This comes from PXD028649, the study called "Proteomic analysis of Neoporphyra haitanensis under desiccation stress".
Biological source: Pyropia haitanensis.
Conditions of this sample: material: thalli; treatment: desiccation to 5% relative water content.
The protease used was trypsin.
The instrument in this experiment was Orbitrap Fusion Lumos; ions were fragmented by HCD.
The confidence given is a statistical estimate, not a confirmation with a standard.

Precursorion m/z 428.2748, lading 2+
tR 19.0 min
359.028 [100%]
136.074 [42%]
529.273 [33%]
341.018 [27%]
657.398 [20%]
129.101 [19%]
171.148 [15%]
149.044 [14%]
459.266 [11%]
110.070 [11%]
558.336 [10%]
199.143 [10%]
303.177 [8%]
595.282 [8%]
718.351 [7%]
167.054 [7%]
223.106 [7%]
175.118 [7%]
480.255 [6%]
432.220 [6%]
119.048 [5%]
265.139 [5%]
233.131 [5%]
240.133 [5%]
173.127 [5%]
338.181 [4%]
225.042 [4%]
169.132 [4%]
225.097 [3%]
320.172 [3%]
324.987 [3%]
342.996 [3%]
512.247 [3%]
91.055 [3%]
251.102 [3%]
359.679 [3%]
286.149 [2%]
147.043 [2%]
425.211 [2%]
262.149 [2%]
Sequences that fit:
- VVVVGVGAR (0.99)
PTMs: none | Formula: C38H70N12O10 | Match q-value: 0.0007 | Protein match: Uncharacterized protein (I4F81_001982, A0ACC3BPG3) | Location: 308-316 | Order not shown by the fragments: G5-V6, G7-A8
Annotation: y7 657.398 | a2 171.148 | y5 459.266 | y6 558.336 | b2 199.143 | y3 303.177 | y1 175.118 | y3-NH3 286.149